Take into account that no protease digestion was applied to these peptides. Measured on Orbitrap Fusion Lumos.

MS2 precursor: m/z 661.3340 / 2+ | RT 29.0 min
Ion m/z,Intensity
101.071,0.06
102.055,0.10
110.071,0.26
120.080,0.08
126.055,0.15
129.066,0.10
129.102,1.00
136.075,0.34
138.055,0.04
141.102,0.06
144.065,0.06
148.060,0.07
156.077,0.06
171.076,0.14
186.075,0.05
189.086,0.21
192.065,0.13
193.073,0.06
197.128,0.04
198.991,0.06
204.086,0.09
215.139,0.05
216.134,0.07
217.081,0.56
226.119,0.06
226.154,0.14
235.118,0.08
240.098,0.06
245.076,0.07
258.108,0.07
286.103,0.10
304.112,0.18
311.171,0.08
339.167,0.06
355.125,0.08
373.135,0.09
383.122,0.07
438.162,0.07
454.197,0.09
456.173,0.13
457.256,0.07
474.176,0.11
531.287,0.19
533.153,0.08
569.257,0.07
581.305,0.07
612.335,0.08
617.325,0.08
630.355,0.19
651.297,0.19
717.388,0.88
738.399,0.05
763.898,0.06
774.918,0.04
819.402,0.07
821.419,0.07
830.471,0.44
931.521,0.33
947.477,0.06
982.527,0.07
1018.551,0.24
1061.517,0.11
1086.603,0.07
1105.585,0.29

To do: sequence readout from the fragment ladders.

Precursor at m/z 661.3340 and 2+, hence neutral mass 1320.653 Da.

y series | from C-terminus | start H2O + H+ (19.018):
y1 148.060: +129.042 = E
y? 531.287: +383.227 = residues not identified by this step
y? 630.355: +99.068 = V
y? 717.388: +87.033 = S
y? 830.471: +113.083 = L/I
y? 931.521: +101.050 = T
y? 1018.551: +87.030 = S
y? 1105.585: +87.034 = S
From the end of the y ladder to the whole peptide (MH+): 216.08 = a gap that may be C + L/I, or D + T, or E + S (this step gives no order)

b series, N-terminal end first, starting from the mass of a proton (1.007):
b2 217.081: +216.074 = a gap that may be C + L/I, or D + T, or E + S (this step gives no order)
b3 304.112: +87.031 = S
b? 947.477: +643.365 = residues not identified by this step
b? 1061.517: +114.040 = N
Difference between MH+ less water and the last b ion: 242.13 = a gap that may be E + L/I, or K + N (this step gives no order)

From b 947.477, y 531.287 and the neutral mass: 156.10 = R
From b 1061.517, y 148.060 and the neutral mass: 113.09 = L/I

Sequence with mass gaps: (216.074 Da)SSTLSVRNLE. Leu and Ile weigh the same, so both are written L.

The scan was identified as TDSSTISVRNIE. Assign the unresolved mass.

TD accounts for the 216.074 gap (calc. 216.075).
Peptide mass: 1320.652 Da (calculated).

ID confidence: high
Assignments:
102.055,imm E
148.060,y_1
189.086,a_2
197.128,internal-TI-H2O
215.139,internal-TI
217.081,b_2
286.103,b_3-H2O
304.112,b_3
373.135,b_4-H2O
457.256,y_8-H2O 2+
531.287,y_4
630.355,y_5
717.388,y_6
830.471,y_7
931.521,y_8
947.477,b_9
1018.551,y_9
1061.517,b_10
1105.585,y_10